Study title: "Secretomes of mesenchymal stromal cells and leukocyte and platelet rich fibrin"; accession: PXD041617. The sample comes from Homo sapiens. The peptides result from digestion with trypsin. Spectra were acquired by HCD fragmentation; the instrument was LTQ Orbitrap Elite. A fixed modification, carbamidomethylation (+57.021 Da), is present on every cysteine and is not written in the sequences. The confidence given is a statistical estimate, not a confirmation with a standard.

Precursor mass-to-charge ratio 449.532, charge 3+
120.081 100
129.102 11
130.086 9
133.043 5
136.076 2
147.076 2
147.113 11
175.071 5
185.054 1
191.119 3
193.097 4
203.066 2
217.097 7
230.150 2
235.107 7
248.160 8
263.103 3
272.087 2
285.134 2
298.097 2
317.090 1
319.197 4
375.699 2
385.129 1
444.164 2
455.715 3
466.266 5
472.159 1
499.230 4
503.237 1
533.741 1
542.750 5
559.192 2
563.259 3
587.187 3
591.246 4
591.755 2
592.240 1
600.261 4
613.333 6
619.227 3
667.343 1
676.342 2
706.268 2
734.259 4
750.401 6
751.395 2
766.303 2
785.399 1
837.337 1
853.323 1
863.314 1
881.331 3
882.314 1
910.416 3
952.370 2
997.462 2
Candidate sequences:
* FDSSCHFFATK (prob. 99%)
PTMs: only the fixed ones
Chemical formula: C61H83N15O18S
Calculated mass: 1345.5761 Da
Share of listed intensity explained: 81%
Cleavages seen: 10 of 10
Source protein: SPARC (SPARC, P09486)
Protein positions: 119-129
Cleavage: one end was not made by the enzyme
Fragment ions: 120.081: imm F, 129.102: y1-H2O+, 130.086: y1-NH3+, 133.043: imm C(cam), 147.076: internal SS-CO, 147.113: y1+, 175.071: internal SS, 185.054: internal DS-H2O, 203.066: internal DS, 230.150: y2-H2O+, 235.107: a2+, 248.160: y2+, 263.103: b2+, 285.134: internal HF, 298.097: internal CH, 319.197: y3+, 375.699: y6++, 385.129: internal SCH, 455.715: y7++, 466.266: y4+, 472.159: internal SSCH, 499.230: y8++, 503.237: internal HFFA, 533.741: y9-H2O++, 542.750: y9++, 591.755: y10-NH3++, 600.261: y10++, 613.333: y5+, 734.259: b6+, 750.401: y6+, 863.314: b7-H2O+, 881.331: b7+, 910.416: y7+, 997.462: y8+